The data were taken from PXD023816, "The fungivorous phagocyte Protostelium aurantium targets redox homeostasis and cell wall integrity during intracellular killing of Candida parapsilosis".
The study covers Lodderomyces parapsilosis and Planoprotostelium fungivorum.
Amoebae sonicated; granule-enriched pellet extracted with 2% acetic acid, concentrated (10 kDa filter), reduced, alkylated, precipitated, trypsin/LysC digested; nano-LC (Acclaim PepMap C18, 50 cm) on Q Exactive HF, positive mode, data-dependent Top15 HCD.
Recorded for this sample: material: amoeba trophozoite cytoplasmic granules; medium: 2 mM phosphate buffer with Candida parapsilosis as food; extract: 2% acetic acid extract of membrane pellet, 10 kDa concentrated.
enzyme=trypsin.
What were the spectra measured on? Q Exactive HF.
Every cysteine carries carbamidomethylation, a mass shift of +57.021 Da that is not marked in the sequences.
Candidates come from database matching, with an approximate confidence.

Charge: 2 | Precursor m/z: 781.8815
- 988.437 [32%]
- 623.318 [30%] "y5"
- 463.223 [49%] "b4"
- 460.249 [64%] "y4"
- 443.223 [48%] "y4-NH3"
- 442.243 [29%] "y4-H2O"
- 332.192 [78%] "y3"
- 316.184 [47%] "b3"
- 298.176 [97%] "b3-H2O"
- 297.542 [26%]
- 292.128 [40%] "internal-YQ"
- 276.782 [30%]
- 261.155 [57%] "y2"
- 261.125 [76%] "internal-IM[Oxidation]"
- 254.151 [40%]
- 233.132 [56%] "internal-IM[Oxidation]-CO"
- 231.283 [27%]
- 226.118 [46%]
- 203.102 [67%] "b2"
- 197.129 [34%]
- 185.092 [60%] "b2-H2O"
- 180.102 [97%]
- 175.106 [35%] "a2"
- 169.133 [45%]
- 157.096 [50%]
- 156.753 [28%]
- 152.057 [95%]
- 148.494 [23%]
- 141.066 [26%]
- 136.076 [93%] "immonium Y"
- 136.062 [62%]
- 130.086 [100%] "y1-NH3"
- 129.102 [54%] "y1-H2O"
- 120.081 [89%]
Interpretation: TTIM[Oxidation]INSYYQANK, 99%
Mods: oxidation on M4
Elemental formula: C68H107N17O23S
Precursor error: +2.4 ppm
Backbone bonds with an ion: 7 of 12
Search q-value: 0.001
Protein match: X8 domain-containing protein (PROFUN_10781, A0A2P6NCY2)
Location: 512-524
Taxon: Planoprotostelium fungivorum
Measured neutral mass: 1561.748 Da
Residues the ladder does not order: I5-Y8, N12-K13